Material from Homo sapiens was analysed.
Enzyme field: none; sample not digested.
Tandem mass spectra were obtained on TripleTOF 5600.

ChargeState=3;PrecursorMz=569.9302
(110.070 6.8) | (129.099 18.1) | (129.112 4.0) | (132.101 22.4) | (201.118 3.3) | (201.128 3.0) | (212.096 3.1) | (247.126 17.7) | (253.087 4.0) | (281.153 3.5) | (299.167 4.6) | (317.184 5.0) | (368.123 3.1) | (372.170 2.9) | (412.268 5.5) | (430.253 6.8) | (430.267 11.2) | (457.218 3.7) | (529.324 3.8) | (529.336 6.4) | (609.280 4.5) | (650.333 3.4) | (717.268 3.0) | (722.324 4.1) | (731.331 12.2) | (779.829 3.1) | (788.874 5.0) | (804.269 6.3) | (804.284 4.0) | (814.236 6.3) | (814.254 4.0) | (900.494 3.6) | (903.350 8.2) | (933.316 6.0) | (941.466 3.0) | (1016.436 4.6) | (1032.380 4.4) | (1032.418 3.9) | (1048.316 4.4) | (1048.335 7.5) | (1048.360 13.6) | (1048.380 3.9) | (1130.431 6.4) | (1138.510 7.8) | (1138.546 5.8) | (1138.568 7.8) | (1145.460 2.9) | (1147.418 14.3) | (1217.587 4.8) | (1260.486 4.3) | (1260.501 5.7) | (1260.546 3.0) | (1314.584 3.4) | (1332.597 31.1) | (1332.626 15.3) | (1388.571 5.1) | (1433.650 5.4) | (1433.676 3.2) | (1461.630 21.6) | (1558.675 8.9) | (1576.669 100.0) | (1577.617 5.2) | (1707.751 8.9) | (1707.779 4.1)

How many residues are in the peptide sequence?
Residue count: 15.

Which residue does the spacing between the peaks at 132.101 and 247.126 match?
Difference 115.025, in line with aspartate (D) (residue mass 115.027).

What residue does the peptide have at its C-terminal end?
Residue: leucine or isoleucine (L/I).

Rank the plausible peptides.
STKLVSFHDDSDEDL
Probability correct: 99%

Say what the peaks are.
imm(H) 110.070, y(1) 132.101, y(2) 247.126, b(3)-H2O 299.167, b(3) 317.184, int HDD 368.123, b(4) 430.267, b(5) 529.336, b(13)-H2O++ 722.324, b(13)++ 731.331, b(14)-H2O++ 779.829, b(8) 900.494, b(11) 1217.587, y(11)-H2O 1260.501, b(12)-H2O 1314.584, b(12) 1332.597, a(13) 1433.650, b(13) 1461.630, b(14)-H2O 1558.675, b(14) 1576.669, precursor 1707.779

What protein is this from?
Cation-independent mannose-6-phosphate receptor (IGF2R, P11717), residues 2474 to 2488.

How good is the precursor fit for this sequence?
Referenced to the computed m/z of 569.9285, the error is +3.1 ppm.

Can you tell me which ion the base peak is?
mz=1576.669; ion=b(14); description=the first 14 residues (STKLVSFHDDSDED), charge 1+